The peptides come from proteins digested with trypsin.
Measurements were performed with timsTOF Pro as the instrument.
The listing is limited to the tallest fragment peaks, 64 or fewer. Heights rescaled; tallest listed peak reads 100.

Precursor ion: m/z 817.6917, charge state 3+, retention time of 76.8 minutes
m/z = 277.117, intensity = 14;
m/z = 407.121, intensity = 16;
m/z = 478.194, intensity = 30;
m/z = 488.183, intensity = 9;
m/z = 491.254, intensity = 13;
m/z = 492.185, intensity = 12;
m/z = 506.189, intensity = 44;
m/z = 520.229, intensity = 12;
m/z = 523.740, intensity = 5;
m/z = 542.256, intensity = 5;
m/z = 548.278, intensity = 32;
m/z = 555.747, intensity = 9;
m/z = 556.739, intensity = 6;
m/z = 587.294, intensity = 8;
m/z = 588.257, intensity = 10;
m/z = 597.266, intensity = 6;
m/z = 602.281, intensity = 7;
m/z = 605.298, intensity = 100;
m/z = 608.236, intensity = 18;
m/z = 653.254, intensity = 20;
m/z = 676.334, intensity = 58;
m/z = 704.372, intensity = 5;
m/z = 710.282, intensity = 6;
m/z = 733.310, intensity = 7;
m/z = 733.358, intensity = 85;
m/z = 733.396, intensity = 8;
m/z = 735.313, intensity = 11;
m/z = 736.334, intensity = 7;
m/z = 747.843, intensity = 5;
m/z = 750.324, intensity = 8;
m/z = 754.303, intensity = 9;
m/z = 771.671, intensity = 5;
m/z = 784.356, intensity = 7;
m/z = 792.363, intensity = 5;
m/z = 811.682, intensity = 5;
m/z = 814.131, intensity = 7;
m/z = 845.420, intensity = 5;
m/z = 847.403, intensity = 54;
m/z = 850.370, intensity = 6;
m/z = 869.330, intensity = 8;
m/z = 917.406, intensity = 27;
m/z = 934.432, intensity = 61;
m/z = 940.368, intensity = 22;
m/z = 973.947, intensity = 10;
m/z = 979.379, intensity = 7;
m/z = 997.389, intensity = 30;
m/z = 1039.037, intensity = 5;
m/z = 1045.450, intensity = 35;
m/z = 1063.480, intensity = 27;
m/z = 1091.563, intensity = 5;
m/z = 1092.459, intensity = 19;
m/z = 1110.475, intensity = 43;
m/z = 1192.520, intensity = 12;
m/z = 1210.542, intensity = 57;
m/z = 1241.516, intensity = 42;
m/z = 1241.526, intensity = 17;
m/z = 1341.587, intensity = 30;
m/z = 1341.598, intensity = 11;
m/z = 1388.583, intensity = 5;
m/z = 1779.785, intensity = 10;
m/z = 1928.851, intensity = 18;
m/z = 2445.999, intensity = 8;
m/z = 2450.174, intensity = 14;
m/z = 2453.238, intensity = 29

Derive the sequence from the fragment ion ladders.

Neutral mass 2450.053 Da (precursor m/z 817.6917, 3+).

y ions: C-terminus first, starting mass water plus a proton (19.018):
y(n) 491.254: +472.236 = a gap, left open
y(n) 548.278: +57.024 = G
y(n) 605.298: +57.020 = G
y(n) 676.334: +71.036 = A
y(n) 733.358: +57.024 = G
y(n) 847.403: +114.045 = N
y(n) 934.432: +87.029 = S
y(n) 1063.480: +129.048 = E
y(n) 1210.542: +147.062 = F
y(n) 1341.587: +131.045 = M
Whole peptide (MH+) minus the last y ion: 1109.47 = a gap, left open

For the b series, read from the N-terminus and start from a proton (1.007):
b(n) 407.121: +406.114 = a gap, left open
b(n) 506.189: +99.068 = V
b(n) 653.254: +147.065 = F
b(n) 754.303: +101.049 = T
b(n) 869.330: +115.027 = D
b(n) 940.368: +71.038 = A
b(n) 997.389: +57.021 = G
b(n) 1110.475: +113.086 = L/I
b(n) 1241.516: +131.041 = M
b(n) 1388.583: +147.067 = F

These steps get as far as [gap 406.114]VFTDAGLMFESNGAGG[gap 472.236], leaving the gaps open. Each L may be isoleucine.

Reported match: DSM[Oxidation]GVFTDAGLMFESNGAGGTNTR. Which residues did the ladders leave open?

Gap 406.114 -> DSM[Oxidation]G (406.116)
Gap 472.236 -> TNTR (472.239)
The whole peptide comes to 2450.048 Da, against 2450.053 measured.

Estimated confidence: 99%
Matched peaks:
mz,ion
491.254,y4
548.278,y5
605.298,y6
676.334,y7
733.358,y8
847.403,y9
934.432,y10
1063.480,y11
1210.542,y12
1341.587,y13
407.121,b4
506.189,b5
653.254,b6
754.303,b7
869.330,b8
940.368,b9
997.389,b10
1110.475,b11
1241.516,b12
1388.583,b13
587.294,y6-H2O
917.406,y10-NH3
1045.450,y11-H2O
1192.520,y12-H2O
597.266,y12-NH3^2
747.843,y15-NH3^2
1928.851,y19-NH3
488.183,b5-H2O
979.379,b10-H2O
1092.459,b11-H2O
478.194,a5
811.682,precursor-H2O^3
277.117,internal-FE